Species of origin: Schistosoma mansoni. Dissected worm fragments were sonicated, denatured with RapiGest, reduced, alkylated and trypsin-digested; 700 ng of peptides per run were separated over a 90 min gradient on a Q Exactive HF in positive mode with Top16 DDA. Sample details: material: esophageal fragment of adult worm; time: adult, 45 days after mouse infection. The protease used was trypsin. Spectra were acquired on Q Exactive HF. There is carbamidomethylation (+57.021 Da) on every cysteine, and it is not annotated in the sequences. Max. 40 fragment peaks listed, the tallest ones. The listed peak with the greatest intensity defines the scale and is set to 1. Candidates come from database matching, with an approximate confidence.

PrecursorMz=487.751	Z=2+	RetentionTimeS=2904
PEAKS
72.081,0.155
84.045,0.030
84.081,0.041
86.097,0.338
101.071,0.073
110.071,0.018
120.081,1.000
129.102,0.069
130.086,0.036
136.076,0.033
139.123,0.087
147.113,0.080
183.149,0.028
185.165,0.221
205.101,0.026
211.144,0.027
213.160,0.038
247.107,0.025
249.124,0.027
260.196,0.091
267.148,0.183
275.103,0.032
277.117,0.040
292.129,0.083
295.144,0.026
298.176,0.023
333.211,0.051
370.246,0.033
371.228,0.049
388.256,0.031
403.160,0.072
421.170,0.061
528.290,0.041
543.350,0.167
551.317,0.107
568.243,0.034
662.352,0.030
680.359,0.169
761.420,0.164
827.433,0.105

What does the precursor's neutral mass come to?
It comes to 973.487 Da, via (m/z − 1.00728) × 2.

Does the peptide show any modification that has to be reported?
No.

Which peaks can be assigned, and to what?
147.113 (y(1) +K); 260.196 (y(2) +I); 388.256 (y(3) +Q); 551.317 (y(4) +Y); 680.359 (y(5) +E); 827.433 (y(6) +F); 295.144 (b(2) +FF); 129.102 (y(1)-H2O); 130.086 (y(1)-NH3); 370.246 (y(3)-H2O); 371.228 (y(3)-NH3); 662.352 (y(5)-H2O); 267.148 (a(2)); 249.124 (internal FE-CO); 277.117 (internal FE); 292.129 (internal YQ); 403.160 (internal EYQ-H2O); 421.170 (internal EYQ); 568.243 (internal FEYQ); 84.045 (imm. E-H2O); 84.081 (imm. K-NH3); 86.097 (imm. L/I); 101.071 (imm. Q); 120.081 (imm. F); 136.076 (imm. Y)

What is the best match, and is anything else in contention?
FFEYQIK
Confidence in the match: 95%

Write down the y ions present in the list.
y1, y2, y3, y4, y5 and y6.

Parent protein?
Arp2/3 complex 34 kDa subunit (G4VMP1), residues 128 to 134 (shared; other genes: 1).

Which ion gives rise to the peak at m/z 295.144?
The ion observed at m/z 295.144 is b(2). It represents the first 2 residues (FF), charge 1+.